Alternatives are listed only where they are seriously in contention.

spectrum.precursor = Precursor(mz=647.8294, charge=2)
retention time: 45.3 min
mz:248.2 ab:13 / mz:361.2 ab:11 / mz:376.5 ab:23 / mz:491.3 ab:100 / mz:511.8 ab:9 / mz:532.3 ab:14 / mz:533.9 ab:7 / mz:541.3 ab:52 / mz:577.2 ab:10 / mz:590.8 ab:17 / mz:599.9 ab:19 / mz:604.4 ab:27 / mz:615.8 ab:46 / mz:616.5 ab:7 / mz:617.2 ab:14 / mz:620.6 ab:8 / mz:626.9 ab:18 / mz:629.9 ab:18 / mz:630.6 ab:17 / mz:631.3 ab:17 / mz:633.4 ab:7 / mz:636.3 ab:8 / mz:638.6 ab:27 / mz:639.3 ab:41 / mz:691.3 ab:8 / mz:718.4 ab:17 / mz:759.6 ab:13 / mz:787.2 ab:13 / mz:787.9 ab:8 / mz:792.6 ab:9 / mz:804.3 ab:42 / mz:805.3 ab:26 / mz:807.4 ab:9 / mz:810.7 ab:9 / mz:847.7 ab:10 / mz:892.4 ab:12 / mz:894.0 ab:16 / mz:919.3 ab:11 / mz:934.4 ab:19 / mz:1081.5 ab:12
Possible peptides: {"NVM(+15.99)ESNIDK(+229.16)": "confident"}
Modified residues: oxidation on M3 and a TMT 6/10/11-plex tag on K9 | Elemental formula: C50[13C]4H92N13[15N]O20S | Mass error: +0.4 ppm | Share of listed intensity explained: 52% | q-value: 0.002 | Source protein: Vesicle-associated membrane protein 7B (PAPYR_5991, A0ABQ8UK34) | Observed mass: 1293.644 Da | Residues the ladder does not order: E4-S5
Assigned peaks: 491.3 = y2; 541.3 = y7++; 804.3 = b7; 639.3 = p-H2O++; 604.4 = y3; 805.3 = b7 iso1; 934.4 = y6; 718.4 = y4; 590.8 = y8++; 1081.5 = y7; 919.3 = b8; 361.2 = b3; 577.2 = b5; 691.3 = b6

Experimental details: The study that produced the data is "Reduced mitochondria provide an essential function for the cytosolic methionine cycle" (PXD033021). organism=Paratrimastix pyriformis. Experimental condition: material: cells; tmt channels: differential centrifugation subcellular fractions (LOPIT). Enzyme used for proteolysis: trypsin. Instrument and fragmentation method: Orbitrap Fusion, CID. Fragment m/z values are accurate only to about 0.5.